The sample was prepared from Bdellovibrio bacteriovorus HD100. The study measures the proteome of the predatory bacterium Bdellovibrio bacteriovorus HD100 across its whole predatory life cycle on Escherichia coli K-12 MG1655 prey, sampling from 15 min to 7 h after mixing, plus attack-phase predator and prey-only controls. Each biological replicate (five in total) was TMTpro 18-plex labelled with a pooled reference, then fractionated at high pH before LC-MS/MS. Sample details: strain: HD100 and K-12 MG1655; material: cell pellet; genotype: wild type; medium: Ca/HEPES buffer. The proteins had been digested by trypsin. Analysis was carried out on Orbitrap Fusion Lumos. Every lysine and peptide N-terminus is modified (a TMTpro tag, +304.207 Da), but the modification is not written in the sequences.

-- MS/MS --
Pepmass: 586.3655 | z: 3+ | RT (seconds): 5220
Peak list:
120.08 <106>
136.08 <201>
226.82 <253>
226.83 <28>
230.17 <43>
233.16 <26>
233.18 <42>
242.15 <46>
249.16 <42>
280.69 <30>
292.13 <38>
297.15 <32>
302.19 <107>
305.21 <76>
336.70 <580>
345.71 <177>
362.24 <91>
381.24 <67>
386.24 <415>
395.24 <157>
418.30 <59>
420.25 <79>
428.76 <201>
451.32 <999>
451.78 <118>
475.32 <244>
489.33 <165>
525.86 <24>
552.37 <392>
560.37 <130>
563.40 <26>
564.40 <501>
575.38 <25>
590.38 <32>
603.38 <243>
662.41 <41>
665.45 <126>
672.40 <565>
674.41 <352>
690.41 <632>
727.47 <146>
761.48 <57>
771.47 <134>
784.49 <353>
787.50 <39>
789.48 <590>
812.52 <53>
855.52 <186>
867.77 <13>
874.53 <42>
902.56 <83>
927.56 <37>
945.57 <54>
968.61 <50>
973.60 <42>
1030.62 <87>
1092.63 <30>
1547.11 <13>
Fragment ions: 451.32 (y1+); 690.41 (b4+); 789.48 (b5+); 672.40 (b4-H2O+); 564.40 (y2+); 784.49 (y4+); 475.32 (b2+); 603.38 (b3+); 136.08 (immonium Y); 855.52 (y5+); 727.47 (y3+); 771.47 (b5-H2O+); 362.24 (b1+); 1030.62 (b8+); 902.56 (b6+); 305.21 (tag ion); 761.48 (a5+); 968.61 (y6+); 242.15 (int. LQ); 973.60 (b7+); 662.41 (a4+); 292.13 (int. AGY); 575.38 (a3+)
What it could be:
1. GLQSVLAGYLK, 0.99
Formula: C69[13C]14H139N15[15N]4O21
Calculated monoisotopic mass: 1756.0744 Da
Explained intensity: 57%
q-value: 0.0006
Source protein: Formimidoylglutamase (hutG, Q6MM35)
Protein's organism: Bdellovibrio bacteriovorus
Precursor neutral mass: 1756.075 Da